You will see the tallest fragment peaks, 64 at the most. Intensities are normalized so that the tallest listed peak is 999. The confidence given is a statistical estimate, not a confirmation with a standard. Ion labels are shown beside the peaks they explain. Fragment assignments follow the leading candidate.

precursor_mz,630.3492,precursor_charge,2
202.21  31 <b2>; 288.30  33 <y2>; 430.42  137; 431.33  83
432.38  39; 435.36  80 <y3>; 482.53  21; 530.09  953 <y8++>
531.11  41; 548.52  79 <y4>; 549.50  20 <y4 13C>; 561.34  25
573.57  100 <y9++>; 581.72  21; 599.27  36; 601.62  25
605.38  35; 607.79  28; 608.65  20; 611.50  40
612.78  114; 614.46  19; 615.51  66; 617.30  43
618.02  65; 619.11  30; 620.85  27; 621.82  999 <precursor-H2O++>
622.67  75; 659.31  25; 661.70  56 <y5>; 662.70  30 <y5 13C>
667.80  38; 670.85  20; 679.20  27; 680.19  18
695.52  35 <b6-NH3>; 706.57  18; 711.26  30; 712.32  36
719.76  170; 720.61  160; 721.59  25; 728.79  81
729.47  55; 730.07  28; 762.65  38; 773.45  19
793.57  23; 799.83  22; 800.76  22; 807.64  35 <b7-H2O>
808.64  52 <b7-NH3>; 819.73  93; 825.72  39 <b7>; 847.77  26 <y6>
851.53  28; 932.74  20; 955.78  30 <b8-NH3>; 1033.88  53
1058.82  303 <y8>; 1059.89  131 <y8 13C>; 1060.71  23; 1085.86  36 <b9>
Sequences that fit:
1. NSPNWLLFLR (99%)
Modified residues: none
Molecular formula: C60H90N16O14
Calculated monoisotopic mass: 1258.6822 Da

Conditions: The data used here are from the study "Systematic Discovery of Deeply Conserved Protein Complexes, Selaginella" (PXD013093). Sampled organism(s): Selaginella moellendorffii. Conditions of this sample: run type: fraction series; material: green tissue; extract: native protein extract, size exclusion chromatography; fraction: SEC fraction 30. The peptides come from proteins digested with trypsin. The spectra were recorded on Orbitrap Fusion Lumos. MS2 resolution: low (0.5 m/z tolerance).